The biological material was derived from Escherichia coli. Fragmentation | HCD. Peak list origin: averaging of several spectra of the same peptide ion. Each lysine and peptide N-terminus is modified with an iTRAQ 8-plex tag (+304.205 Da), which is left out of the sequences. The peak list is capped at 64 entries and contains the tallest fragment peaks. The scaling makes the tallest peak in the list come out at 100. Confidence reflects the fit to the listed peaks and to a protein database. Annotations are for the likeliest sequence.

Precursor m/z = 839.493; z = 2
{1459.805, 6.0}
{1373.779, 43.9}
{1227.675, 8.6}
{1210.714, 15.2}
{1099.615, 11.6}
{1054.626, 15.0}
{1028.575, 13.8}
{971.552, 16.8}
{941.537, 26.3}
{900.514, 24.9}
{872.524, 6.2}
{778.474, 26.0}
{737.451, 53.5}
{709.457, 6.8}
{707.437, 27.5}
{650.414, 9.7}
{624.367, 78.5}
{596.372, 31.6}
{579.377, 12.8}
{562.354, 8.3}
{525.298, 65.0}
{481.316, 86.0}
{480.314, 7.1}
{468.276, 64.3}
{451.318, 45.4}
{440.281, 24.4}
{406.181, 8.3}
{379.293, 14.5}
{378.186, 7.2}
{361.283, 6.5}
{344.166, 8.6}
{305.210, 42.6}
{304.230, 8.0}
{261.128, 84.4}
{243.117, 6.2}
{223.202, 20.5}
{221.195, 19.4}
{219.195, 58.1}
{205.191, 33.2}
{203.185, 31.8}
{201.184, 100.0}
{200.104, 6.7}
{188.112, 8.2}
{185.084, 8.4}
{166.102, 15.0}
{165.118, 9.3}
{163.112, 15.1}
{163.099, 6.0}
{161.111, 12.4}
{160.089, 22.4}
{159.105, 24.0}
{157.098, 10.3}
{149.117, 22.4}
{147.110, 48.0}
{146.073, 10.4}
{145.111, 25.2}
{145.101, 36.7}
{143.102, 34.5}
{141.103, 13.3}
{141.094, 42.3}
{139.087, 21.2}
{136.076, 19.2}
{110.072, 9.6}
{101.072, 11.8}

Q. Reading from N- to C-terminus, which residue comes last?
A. K, lysine.

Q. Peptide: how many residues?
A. 10 amino acid residues.

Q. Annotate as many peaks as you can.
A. 101.072: Imm-Q, 136.076: Imm-Y, 200.104: internal AGA, 305.210: intact tag, 440.281: a1, 451.318: y1, 468.276: b1, 525.298: b2, 562.354: y2-17, 579.377: y2, 596.372: a3, 624.367: b3, 650.414: y3, 707.437: y4, 709.457: a4, 737.451: b4, 778.474: y5, 872.524: a5, 900.514: b5, 941.537: y6, 971.552: b6, 1028.575: b7, 1054.626: y7, 1099.615: b8, 1210.714: y9, 1227.675: b9

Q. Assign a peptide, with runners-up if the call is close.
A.
1. YGVIYAGAQK - 99%

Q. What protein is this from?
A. Phosphoserine aminotransferase (serC, P23721), residues 189 to 198.